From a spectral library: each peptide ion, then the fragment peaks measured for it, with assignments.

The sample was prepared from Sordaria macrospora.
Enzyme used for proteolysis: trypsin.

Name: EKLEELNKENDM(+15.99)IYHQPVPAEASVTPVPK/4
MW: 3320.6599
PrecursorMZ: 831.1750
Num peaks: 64
240.123 102
244.165 273 y2
258.145 33 b2
266.125 27 int HQ
298.140 78 int PAE
325.187 22 int QPV
353.218 29 b3-H2O
369.176 80 int PAEA
371.229 72 b3
429.186 21 int YHQ
440.287 125 y4
482.261 27 b4-H2O
537.270 17
541.334 108 y5
629.306 26 b5
638.317 26
640.403 51 y6
655.798 31
656.303 109
724.384 21 b6-H2O
727.435 118 y7
728.455 28
798.473 102 y8
799.489 31
834.430 24
838.425 19 b7-H2O
852.442 68
856.427 26 b7
927.513 124 y9
983.967 20
984.481 31 y26+++
998.555 93 y10
1015.981 93 b16++
1022.514 26
1073.546 24
1077.590 46 y11-H2O
1095.602 999 y11
1097.621 38
1105.029 61 b18-H2O++
1114.046 79 b18++
1114.533 127
1291.728 152 y13
1531.699 24
1765.813 28 b14
1773.816 59
1856.875 31
1874.880 50
1884.868 119 b15-H2O
1901.912 80
1902.885 118 b15
1918.896 64
1941.945 20
1948.925 48
1969.912 51
2002.951 44 a16
2012.942 312 b16-H2O
2030.946 230 b16
2127.989 82 b17
2163.062 76 b18-CH4SO
2181.063 52
2199.060 158
2209.060 41
2227.058 113 b18
2523.167 47
How sure: 99%